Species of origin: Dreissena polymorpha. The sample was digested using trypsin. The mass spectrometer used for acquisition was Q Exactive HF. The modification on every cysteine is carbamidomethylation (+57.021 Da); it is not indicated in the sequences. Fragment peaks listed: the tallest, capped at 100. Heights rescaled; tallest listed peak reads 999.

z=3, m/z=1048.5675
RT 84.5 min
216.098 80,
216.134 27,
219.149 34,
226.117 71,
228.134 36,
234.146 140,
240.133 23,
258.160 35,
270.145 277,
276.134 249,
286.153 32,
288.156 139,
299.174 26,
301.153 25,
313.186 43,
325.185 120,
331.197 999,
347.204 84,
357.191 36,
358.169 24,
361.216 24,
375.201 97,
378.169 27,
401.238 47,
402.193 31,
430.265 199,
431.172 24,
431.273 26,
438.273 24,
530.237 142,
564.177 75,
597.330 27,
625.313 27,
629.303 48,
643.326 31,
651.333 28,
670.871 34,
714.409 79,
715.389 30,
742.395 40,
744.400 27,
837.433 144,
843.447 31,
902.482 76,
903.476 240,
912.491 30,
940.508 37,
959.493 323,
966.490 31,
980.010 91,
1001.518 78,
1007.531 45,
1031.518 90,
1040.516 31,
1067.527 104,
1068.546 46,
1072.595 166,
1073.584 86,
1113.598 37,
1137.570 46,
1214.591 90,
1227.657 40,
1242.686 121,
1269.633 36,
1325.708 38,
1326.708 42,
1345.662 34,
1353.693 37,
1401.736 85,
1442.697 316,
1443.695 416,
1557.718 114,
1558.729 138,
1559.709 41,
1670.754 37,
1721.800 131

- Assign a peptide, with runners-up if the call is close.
  - STVITDGKTPINLFNTAQGLIGGMGGAVVPSK, high, 99%

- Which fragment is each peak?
  216.098 (int. NT) | 216.134 (y2-H2O) | 228.134 (int. IN) | 234.146 (y2) | 270.145 (b3-H2O) | 288.156 (b3) | 301.153 (int. DGK) | 313.186 (y3-H2O) | 325.185 (int. PIN) | 331.197 (y3) | 358.169 (int. TAQG) | 375.201 (int. NLF) | 401.238 (b4) | 430.265 (y4) | 438.273 (int. PINL) | 670.871 (b13 2+) | 714.409 (y8) | 744.400 (b14 2+) | 843.447 (b16-NH3 2+) | 902.482 (y10) | 903.476 (b9) | 959.493 (y11) | 980.010 (b19 2+) | 1007.531 (y21-NH3 2+) | 1072.595 (y12) | 1113.598 (b11) | 1227.657 (b12) | 1242.686 (y14) | 1353.693 (y15-NH3)